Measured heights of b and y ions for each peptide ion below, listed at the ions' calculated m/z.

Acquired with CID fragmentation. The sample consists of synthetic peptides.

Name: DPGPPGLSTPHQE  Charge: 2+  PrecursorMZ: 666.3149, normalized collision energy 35
213.087 / 24 = b2, 270.108 / 35 = b3, 276.119 / 56 = y2, 367.161 / 61 = b4, 406.201 / 16 = y7²⁺,
413.178 / 99 = y3, 434.712 / 16 = y8²⁺, 464.214 / 33 = b5, 483.238 / 145 = y9²⁺, 510.231 / 330 = y4,
521.235 / 51 = b6, 528.759 / 93 = b11²⁺, 531.764 / 624 = y10²⁺, 560.275 / 999 = y11²⁺, 592.788 / 630 = b12²⁺,
608.801 / 558 = y12²⁺, 611.278 / 194 = y5, 634.320 / 462 = b7, 698.310 / 314 = y6, 721.352 / 83 = b8,
811.394 / 86 = y7, 822.399 / 139 = b9, 868.416 / 139 = y8, 919.452 / 14 = b10, 965.469 / 491 = y9,
1056.511 / 135 = b11, 1062.521 / 111 = y10, 1119.543 / 96 = y11, 1184.569 / 26 = b12, 1216.596 / 1 = y12

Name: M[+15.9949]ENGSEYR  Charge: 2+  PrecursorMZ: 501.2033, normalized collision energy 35
175.119 / 128 = y1, 277.085 / 318 = b2, 306.143 / 6 = y5²⁺, 338.182 / 644 = y2, 363.164 / 6 = y6²⁺,
391.128 / 205 = b3, 448.150 / 148 = b4, 467.225 / 225 = y3, 554.257 / 178 = y4, 611.278 / 665 = y5,
664.224 / 69 = b6, 725.321 / 999 = y6, 827.288 / 43 = b7, 854.364 / 87 = y7

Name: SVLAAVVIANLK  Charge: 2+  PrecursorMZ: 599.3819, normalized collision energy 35
187.108 / 48 = b2, 260.197 / 50 = y2, 300.192 / 108 = b3, 329.218 / 12 = y6²⁺, 374.240 / 999 = y3,
414.271 / 34 = y8²⁺, 442.266 / 180 = b5, 445.277 / 623 = y4, 449.790 / 1 = y9²⁺, 506.332 / 235 = y10²⁺,
541.334 / 341 = b6, 555.866 / 5 = y11²⁺, 558.361 / 486 = y5, 640.403 / 287 = b7, 657.429 / 690 = y6,
753.487 / 320 = b8, 756.498 / 468 = y7, 824.524 / 637 = b9, 827.535 / 342 = y8, 898.572 / 227 = y9,
938.567 / 59 = b10, 1011.656 / 210 = y10, 1051.651 / 75 = b11, 1110.724 / 1 = y11

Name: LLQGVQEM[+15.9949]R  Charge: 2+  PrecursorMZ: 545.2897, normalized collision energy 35
175.119 / 54 = y1, 227.175 / 115 = b2, 290.131 / 12 = y4²⁺, 322.154 / 77 = y2, 339.666 / 9 = y5²⁺,
355.234 / 154 = b3, 368.176 / 4 = y6²⁺, 412.255 / 38 = b4, 432.206 / 999 = y7²⁺, 451.197 / 172 = y3,
488.748 / 145 = y8²⁺, 511.324 / 166 = b5, 579.255 / 393 = y4, 639.382 / 46 = b6, 678.324 / 86 = y5,
735.345 / 729 = y6, 768.425 / 31 = b7, 863.404 / 353 = y7, 915.460 / 26 = b8, 976.488 / 6 = y8

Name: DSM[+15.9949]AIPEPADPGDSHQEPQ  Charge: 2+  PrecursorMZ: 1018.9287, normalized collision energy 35
350.102 / 47 = b3, 373.172 / 2 = y3, 421.139 / 140 = b4, 497.715 / 1 = y9²⁺, 501.230 / 2 = y4,
534.223 / 230 = b5, 555.228 / 1 = y10²⁺, 590.747 / 1 = y11²⁺, 631.276 / 6 = b6, 638.289 / 5 = y5,
639.273 / 19 = y12²⁺, 725.321 / 41 = y6, 752.321 / 183 = y14²⁺, 760.318 / 53 = b7, 808.863 / 35 = y15²⁺,
832.846 / 1 = b16²⁺, 840.348 / 7 = y7, 844.382 / 13 = y16²⁺, 857.371 / 3 = b8, 897.368 / 17 = b17²⁺,
897.370 / 17 = y8, 917.899 / 23 = y17²⁺, 928.408 / 53 = b9, 945.894 / 24 = b18²⁺, 961.415 / 27 = y18²⁺,
994.422 / 421 = y9, 1043.435 / 44 = b10, 1109.449 / 76 = y10, 1140.488 / 4 = b11, 1180.487 / 5 = y11,
1197.509 / 5 = b12, 1277.539 / 275 = y12, 1312.536 / 15 = b13, 1399.568 / 4 = b14, 1406.582 / 11 = y13,
1503.635 / 999 = y14, 1536.627 / 5 = b15, 1616.719 / 13 = y15, 1664.686 / 6 = b16, 1687.756 / 5 = y16,
1793.728 / 75 = b17, 1834.791 / 1 = y17, 1890.781 / 1 = b18

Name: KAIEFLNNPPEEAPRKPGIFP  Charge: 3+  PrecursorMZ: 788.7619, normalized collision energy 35
221.637 / 6 = b4²⁺, 263.139 / 57 = y2, 295.171 / 29 = b5²⁺, 313.223 / 76 = b3, 376.223 / 22 = y3,
433.245 / 16 = y4, 442.266 / 77 = b4, 456.277 / 30 = y8²⁺, 465.756 / 31 = b8²⁺, 491.795 / 171 = y9²⁺,
514.282 / 19 = b9²⁺, 530.297 / 78 = y5, 556.317 / 139 = y10²⁺, 589.334 / 98 = b5, 620.838 / 90 = y11²⁺,
627.330 / 42 = b11²⁺, 658.392 / 65 = y6, 669.364 / 253 = y12²⁺, 702.419 / 232 = b6, 717.891 / 999 = y13²⁺,
727.370 / 118 = b13²⁺, 774.912 / 463 = y14²⁺, 775.896 / 207 = b14²⁺, 814.493 / 75 = y7, 816.461 / 144 = b7,
831.934 / 414 = y15²⁺, 853.947 / 66 = b15²⁺, 888.476 / 292 = y16²⁺, 911.546 / 147 = y8, 917.994 / 131 = b16²⁺,
930.504 / 387 = b8, 962.010 / 450 = y17²⁺, 966.521 / 74 = b17²⁺, 982.583 / 70 = y9, 995.031 / 47 = b18²⁺,
1026.531 / 432 = y18²⁺, 1027.557 / 106 = b9, 1051.573 / 384 = b19²⁺, 1083.073 / 158 = y19²⁺, 1111.626 / 42 = y10,
1118.592 / 454 = y20²⁺, 1124.610 / 462 = b10, 1125.108 / 462 = b20²⁺, 1240.668 / 18 = y11, 1253.652 / 28 = b11,
1337.721 / 67 = y12, 1382.695 / 54 = b12, 1434.774 / 39 = y13, 1453.732 / 18 = b13, 1662.860 / 4 = y15,
1706.886 / 4 = b15, 1923.012 / 5 = y17

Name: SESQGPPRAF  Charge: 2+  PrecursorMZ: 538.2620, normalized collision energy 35
166.086 / 31 = y1, 217.082 / 227 = b2, 237.123 / 69 = y2, 294.169 / 28 = y5²⁺, 304.114 / 74 = b3,
322.679 / 9 = y6²⁺, 386.709 / 54 = y7²⁺, 393.224 / 121 = y3, 420.204 / 41 = b8²⁺, 430.225 / 459 = y8²⁺,
432.173 / 145 = b4, 455.723 / 201 = b9²⁺, 489.194 / 271 = b5, 490.277 / 164 = y4, 494.746 / 18 = y9²⁺,
586.247 / 28 = b6, 587.330 / 809 = y5, 644.352 / 999 = y6, 683.299 / 30 = b7, 772.410 / 114 = y7,
839.401 / 114 = b8, 859.442 / 270 = y8, 910.438 / 41 = b9, 988.485 / 1 = y9

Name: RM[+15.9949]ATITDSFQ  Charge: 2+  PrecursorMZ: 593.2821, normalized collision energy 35
294.145 / 139 = y2, 295.160 / 10 = b5²⁺, 304.144 / 16 = b2, 345.684 / 5 = b6²⁺, 375.181 / 22 = b3,
381.177 / 61 = y3, 403.197 / 14 = b7²⁺, 446.713 / 29 = b8²⁺, 476.229 / 56 = b4, 496.204 / 85 = y4,
520.247 / 98 = b9²⁺, 589.313 / 1 = b5, 597.251 / 1 = y5, 690.360 / 154 = b6, 710.336 / 41 = y6,
805.387 / 166 = b7, 811.383 / 19 = y7, 882.420 / 13 = y8, 892.419 / 278 = b8, 1029.456 / 1 = y9,
1039.488 / 999 = b9